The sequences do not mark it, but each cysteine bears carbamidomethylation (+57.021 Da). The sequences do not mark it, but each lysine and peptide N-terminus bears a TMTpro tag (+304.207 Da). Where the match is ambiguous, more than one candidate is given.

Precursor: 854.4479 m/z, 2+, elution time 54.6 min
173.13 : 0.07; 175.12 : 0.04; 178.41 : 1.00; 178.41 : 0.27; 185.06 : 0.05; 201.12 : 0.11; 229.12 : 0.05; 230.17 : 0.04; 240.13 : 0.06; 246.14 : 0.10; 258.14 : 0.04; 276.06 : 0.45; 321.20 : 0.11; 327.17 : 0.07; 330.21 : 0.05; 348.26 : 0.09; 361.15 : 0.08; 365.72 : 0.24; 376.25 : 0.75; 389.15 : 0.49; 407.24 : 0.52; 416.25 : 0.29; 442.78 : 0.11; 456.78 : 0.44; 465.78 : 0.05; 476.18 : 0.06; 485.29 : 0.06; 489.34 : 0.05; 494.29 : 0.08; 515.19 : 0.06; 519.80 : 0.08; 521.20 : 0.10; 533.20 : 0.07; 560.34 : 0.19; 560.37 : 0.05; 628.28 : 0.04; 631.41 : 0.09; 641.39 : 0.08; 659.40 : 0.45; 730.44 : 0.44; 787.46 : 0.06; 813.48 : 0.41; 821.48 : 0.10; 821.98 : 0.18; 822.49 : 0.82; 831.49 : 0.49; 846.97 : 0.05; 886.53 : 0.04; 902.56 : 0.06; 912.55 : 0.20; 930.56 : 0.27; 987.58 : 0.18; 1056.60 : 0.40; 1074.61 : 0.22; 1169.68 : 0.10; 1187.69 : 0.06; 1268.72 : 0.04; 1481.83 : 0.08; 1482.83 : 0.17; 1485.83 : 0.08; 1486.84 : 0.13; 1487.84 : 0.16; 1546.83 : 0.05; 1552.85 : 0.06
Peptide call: APSVATVGSICDLN
ID confidence: 0.99
Lower-ranked matches: nothing close
Molecular formula: C66[13C]7H123N17[15N]2O25S
Mass error: -1.2 ppm
Share of listed intensity explained: 46%
Protein: Filamin-B (FLNB, O75369)
Neutral mass: 1706.881 Da
Order not shown by the fragments: P2-S3, C11-D12, L13-N14
Peak identities: 229.12 = y2-NH3+ | 240.13 = int SVA-H2O | 246.14 = y2+ | 258.14 = int SVA | 348.26 = a1+ | 361.15 = int SIC | 376.25 = b1+ | 389.15 = int ICD | 476.18 = int SICD | 521.20 = y4+ | 560.34 = b3+ | 631.41 = a4+ | 641.39 = b4-H2O+ | 659.40 = b4+ | 730.44 = b5+ | 813.48 = b6-H2O+ | 831.49 = b6+ | 902.56 = a7+ | 912.55 = b7-H2O+ | 930.56 = b7+ | 987.58 = b8+ | 1056.60 = b9-H2O+ | 1074.61 = b9+ | 1169.68 = b10-H2O+ | 1187.69 = b10+

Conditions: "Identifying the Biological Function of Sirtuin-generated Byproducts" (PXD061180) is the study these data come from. The biological material was derived from Homo sapiens. Digest: trypsin. Mass spectrometer Orbitrap Fusion Lumos, fragmentation HCD.